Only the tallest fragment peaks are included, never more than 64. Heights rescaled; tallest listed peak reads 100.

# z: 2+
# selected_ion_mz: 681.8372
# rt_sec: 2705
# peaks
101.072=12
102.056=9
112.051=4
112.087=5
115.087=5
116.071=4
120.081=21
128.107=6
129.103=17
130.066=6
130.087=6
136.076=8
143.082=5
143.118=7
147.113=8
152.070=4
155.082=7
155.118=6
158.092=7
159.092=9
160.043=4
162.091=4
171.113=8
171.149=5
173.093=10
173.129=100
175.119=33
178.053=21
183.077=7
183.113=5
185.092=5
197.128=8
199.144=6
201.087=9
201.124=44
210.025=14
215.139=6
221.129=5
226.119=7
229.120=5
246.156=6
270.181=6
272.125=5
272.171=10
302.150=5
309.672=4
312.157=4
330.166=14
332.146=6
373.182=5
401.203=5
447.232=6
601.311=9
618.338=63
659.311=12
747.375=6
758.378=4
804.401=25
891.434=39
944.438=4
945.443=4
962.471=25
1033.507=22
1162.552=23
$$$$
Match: TVEAASGEPFGAAR
Certainty: very high
Formula: C58H91N17O21
Theoretical neutral mass: 1361.6575 Da
Mass error: +1.7 ppm
Protein match: glycogen phosphorylase (MSMEG_4915, A0R1Y2)
Taxon: Mycolicibacterium smegmatis
Assigned peaks: 175.119 (y1 +R) | 246.156 (y2 +A) | 618.338 (y6) | 747.375 (y7 +E) | 804.401 (y8 +G) | 891.434 (y9 +S) | 962.471 (y10 +A) | 1033.507 (y11 +A) | 1162.552 (y12 +E) | 201.124 (b2 +TV) | 330.166 (b3 +E) | 401.203 (b4 +A) | 158.092 (y1-NH3) | 601.311 (y6-NH3) | 945.443 (y10-NH3) | 183.113 (b2-H2O) | 312.157 (b3-H2O) | 173.129 (a2) | 115.087 (internal AA-CO) | 143.082 (internal AA) | 173.093 (internal EA-CO) | 183.077 (internal EA-H2O) | 201.087 (internal EA) | 229.120 (internal VE) | 272.125 (internal EAA) | 302.150 (internal PFG) | 102.056 (immonium E) | 112.087 (immonium R-NH3) | 120.081 (immonium F)

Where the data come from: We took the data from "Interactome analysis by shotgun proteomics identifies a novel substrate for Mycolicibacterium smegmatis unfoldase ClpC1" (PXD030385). Sampled organism(s): Mycolicibacterium smegmatis MC2 155. Digestion enzyme: trypsin. Recorded on Q Exactive.